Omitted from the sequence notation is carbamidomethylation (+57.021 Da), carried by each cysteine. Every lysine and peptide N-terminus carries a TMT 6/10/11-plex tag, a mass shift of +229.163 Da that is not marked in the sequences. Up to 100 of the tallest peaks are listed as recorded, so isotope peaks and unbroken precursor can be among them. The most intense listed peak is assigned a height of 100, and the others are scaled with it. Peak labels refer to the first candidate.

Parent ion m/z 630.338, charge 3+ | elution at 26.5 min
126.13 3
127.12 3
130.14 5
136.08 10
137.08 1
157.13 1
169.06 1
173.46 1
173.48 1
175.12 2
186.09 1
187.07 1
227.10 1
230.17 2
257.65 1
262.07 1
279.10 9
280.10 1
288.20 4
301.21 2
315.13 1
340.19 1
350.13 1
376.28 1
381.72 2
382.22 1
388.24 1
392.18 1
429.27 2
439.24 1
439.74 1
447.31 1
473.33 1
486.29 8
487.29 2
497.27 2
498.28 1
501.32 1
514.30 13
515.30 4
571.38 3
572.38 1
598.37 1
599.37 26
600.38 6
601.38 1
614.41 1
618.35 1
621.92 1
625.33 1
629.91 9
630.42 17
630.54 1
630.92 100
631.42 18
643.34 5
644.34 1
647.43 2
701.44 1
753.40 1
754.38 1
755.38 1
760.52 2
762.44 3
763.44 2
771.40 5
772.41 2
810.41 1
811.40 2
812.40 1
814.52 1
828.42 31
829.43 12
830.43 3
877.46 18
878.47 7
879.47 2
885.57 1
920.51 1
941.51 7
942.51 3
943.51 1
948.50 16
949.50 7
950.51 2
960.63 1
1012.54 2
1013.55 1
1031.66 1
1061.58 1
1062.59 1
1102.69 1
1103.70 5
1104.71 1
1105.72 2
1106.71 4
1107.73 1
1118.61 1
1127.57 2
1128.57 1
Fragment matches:
175.12: y1 +R
288.20: y2 +L
514.30: y4 +PE
257.65: y4++
643.34: y5 +E
771.40: y6 +Q
828.42: y7 +G
941.51: y8 +L
1012.54: y9 +A
1127.57: y10 +D
301.21: b1 +A
429.27: b3 +GA
486.29: b4 +G
599.37: b5 +L
762.44: b6 +Y
877.46: b7 +D
948.50: b8 +A
1061.58: b9 +L
1118.61: b10 +G
497.27: y4-NH3
625.33: y5-H2O
753.40: y6-H2O
754.38: y6-NH3
810.41: y7-H2O
811.40: y7-NH3
571.38: a5
920.51: a8
186.09: internal GQ
187.07: internal DA
227.10: internal EP
279.10: internal YD
315.13: internal GQE
340.19: internal PEL
350.13: internal YDA
392.18: internal LYD
136.08: immonium Y
230.17: whole tag
126.13: reporter ion
127.12: reporter ion
130.14: reporter ion
137.08: immonium Y isotope
280.10: internal YD isotope
487.29: b4 isotope
498.28: y4-NH3 isotope
515.30: y4 isotope
572.38: a5 isotope
600.38: b5 isotope
601.38: b5 2nd isotope
644.34: y5 isotope
755.38: y6-NH3 isotope
763.44: b6 isotope
812.40: y7-NH3 isotope
829.43: y7 isotope
830.43: y7 2nd isotope
878.47: b7 isotope
879.47: b7 2nd isotope
942.51: y8 isotope
943.51: y8 2nd isotope
949.50: b8 isotope
950.51: b8 2nd isotope
1062.59: b9 isotope
1128.57: y10 isotope
Hits: {"AGAGLYDALGQEPELR": 0.99}
PTMs: only the fixed ones | Theoretical neutral mass: 1887.9893 Da | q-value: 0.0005 | Source protein: Uncharacterized protein (CHLRE_17g721250v5, A0A2K3CQB1) | Species: Chlamydomonas reinhardtii

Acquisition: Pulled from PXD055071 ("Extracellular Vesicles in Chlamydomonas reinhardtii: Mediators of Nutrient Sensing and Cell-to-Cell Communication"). The biological source of the sample is Chlamydomonas reinhardtii. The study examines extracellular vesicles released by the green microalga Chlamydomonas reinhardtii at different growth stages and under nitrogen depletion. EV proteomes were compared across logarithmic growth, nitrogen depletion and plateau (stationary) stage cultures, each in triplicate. The digesting enzyme was trypsin. Tandem mass spectra were obtained on Orbitrap Fusion by means of HCD fragmentation.